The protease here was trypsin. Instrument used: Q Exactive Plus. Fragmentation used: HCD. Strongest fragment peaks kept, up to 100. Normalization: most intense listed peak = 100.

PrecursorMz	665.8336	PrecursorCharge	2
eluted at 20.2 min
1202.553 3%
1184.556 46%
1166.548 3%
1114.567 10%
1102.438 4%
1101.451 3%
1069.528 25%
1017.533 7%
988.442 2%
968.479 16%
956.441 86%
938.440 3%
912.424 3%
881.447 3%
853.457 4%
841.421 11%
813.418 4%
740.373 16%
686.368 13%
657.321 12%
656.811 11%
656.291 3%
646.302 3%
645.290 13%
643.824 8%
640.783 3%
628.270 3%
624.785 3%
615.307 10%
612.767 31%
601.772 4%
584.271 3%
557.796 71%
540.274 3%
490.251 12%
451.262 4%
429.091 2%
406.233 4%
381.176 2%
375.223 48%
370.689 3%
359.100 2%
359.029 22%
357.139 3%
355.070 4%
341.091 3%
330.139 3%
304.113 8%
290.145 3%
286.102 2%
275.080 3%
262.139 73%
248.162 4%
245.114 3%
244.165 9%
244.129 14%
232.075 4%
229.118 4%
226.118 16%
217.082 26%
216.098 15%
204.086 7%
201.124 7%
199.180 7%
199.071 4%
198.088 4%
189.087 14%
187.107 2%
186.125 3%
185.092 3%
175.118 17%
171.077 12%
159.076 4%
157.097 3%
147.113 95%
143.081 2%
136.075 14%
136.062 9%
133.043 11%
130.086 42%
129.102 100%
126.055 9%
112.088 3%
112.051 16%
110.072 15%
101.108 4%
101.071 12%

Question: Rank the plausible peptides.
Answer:
* TDSANRPVDIDK [99%]

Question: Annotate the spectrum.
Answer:
101.108,immonium K
112.088,immonium R-NH3
129.102,y1-H2O
130.086,y1-NH3
147.113,y1
159.076,internal SA
189.087,a2
199.071,b2-H2O
201.124,internal DI-CO
217.082,b2
229.118,internal DI
244.129,y2-H2O
245.114,y2-NH3
262.139,y2
286.102,b3-H2O
304.113,b3
357.139,b4-H2O
375.223,y3
490.251,y4
557.796,y10++
584.271,b11-NH3++
615.307,y11++
628.270,b6-NH3
645.290,b6
657.321,parent-NH3++
686.368,y6
813.418,a8
841.421,b8
938.440,b9-H2O
956.441,b9
1069.528,b10
1166.548,b11-H2O
1184.556,b11

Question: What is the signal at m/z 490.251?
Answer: Peak at m/z 490.251, assigned y4: the last 4 residues (DIDK), charge 1+.

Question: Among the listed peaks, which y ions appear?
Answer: y1, y2, y3, y4, y6, y10 and y11.

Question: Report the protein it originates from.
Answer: phosphoenolpyruvate carboxykinase (GTP) (GL50803_0010623, A8B1Z3, Giardia intestinalis), residues 192 to 203.

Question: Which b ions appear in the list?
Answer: b2, b3, b6, b8, b9, b10 and b11.